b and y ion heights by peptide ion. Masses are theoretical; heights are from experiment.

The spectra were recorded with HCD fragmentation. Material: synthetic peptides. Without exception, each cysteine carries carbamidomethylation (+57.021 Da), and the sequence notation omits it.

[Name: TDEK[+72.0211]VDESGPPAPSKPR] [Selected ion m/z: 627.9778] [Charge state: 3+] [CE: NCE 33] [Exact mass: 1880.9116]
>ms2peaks
> 175.119 = 51 (y1)
> 217.082 = 33 (b2)
> 272.172 = 31 (y2)
> 292.679 = 20 (y5++)
> 346.124 = 6 (b3)
> 376.724 = 7 (y7++)
> 425.251 = 79 (y8++)
> 445.193 = 15 (b7++)
> 453.761 = 12 (y9++)
> 487.299 = 5 (y4)
> 497.277 = 21 (y10++)
> 546.241 = 18 (b4)
> 561.799 = 10 (y11++)
> 584.352 = 64 (y5)
> 619.312 = 20 (y12++)
> 645.309 = 8 (b5)
> 655.389 = 18 (y6)
> 668.846 = 25 (y13++)
> 752.441 = 100 (y7)
> 760.336 = 8 (b6)
> 768.904 = 10 (y14++)
> 833.426 = 13 (y15++)
> 849.494 = 28 (y8)
> 890.939 = 9 (y16++)
> 906.516 = 14 (y9)
> 993.548 = 16 (y10)
> 1122.590 = 10 (y11)
> 1237.617 = 9 (y12)
> 1336.686 = 6 (y13)

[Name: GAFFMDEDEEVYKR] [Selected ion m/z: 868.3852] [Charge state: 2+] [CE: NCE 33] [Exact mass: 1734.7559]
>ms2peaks
> 129.066 = 3 (b2)
> 175.119 = 28 (y1)
> 276.134 = 69 (b3)
> 303.214 = 9 (y2)
> 423.203 = 11 (b4)
> 466.277 = 21 (y3)
> 565.346 = 19 (y4)
> 591.767 = 10 (y9++)
> 657.288 = 13 (y10++)
> 694.388 = 17 (y5)
> 730.822 = 14 (y11++)
> 804.356 = 7 (y12++)
> 823.431 = 34 (y6)
> 938.458 = 34 (y7)
> 1067.500 = 44 (y8)
> 1182.527 = 98 (y9)
> 1313.568 = 100 (y10)
> 1460.636 = 36 (y11)
> 1607.705 = 3 (y12)

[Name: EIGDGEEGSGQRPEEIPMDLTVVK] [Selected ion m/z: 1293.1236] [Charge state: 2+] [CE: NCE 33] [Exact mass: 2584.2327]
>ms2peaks
> 147.113 = 65 (y1)
> 246.181 = 100 (y2)
> 345.250 = 43 (y3)
> 446.297 = 48 (y4)
> 559.381 = 46 (y5)
> 1570.662 = 56 (b15)

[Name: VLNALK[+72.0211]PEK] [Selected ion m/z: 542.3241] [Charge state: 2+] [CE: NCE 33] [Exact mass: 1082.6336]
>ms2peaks
> 147.113 = 12 (y1)
> 213.160 = 30 (b2)
> 276.155 = 5 (y2)
> 327.203 = 12 (b3)
> 373.208 = 100 (y3)
> 398.240 = 5 (b4)
> 492.790 = 1 (y8++)
> 511.324 = 1 (b5)
> 573.324 = 37 (y4)
> 686.408 = 21 (y5)
> 711.440 = 1 (b6)
> 757.445 = 27 (y6)
> 871.488 = 85 (y7)
> 984.572 = 13 (y8)